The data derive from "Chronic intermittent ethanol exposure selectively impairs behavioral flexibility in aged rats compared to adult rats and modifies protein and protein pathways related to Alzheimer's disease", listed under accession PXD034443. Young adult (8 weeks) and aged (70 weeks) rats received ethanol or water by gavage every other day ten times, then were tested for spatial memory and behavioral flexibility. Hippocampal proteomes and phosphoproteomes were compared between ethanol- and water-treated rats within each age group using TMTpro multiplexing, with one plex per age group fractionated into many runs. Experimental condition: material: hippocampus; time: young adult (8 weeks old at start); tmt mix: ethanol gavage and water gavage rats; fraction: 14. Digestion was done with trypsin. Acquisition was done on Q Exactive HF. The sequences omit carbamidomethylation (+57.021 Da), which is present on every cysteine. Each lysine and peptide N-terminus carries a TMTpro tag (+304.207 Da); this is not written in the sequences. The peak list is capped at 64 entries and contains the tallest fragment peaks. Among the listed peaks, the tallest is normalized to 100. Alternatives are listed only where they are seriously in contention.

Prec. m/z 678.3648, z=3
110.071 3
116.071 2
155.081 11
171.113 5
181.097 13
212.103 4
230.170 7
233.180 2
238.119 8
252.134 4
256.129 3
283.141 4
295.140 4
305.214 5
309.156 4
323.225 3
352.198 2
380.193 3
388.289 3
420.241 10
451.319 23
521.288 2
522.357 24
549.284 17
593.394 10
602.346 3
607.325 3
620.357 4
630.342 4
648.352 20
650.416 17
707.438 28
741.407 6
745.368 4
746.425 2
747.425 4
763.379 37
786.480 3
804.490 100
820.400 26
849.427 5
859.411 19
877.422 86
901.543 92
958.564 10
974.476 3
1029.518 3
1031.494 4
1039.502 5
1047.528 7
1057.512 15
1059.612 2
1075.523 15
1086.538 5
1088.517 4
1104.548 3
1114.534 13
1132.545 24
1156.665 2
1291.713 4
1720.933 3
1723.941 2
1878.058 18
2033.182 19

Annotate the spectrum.
451.319 y1 +K | 522.357 y2 +A | 593.394 y3 +A | 650.416 y4 +G | 707.438 y5 +G | 804.490 y6 +P | 901.543 y7 +P | 958.564 y8 +G | 1059.612 y9 +T | 1156.665 y10 +P | 420.241 b1 +D | 549.284 b2 +E | 648.352 b3 +V | 763.379 b4 +D | 820.400 b5 +G | 877.422 b6 +G | 974.476 b7 +P | 1075.523 b8 +T | 1132.545 b9 +G | 630.342 b3-H2O | 745.368 b4-H2O | 859.411 b6-H2O | 1057.512 b8-H2O | 1114.534 b9-H2O | 521.288 a2 | 620.357 a3 | 849.427 a6 | 1047.528 a8 | 1104.548 a9 | 155.081 internal-GP | 212.103 internal-GGP | 238.119 internal-GPT-H2O | 252.134 internal-GPP | 256.129 internal-GPT | 283.141 internal-PGGA | 309.156 internal-GPPG | 380.193 internal-PPGGA | 305.214 intact tag

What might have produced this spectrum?
DEVDGGPTGPPGGAAK (confidence 99%)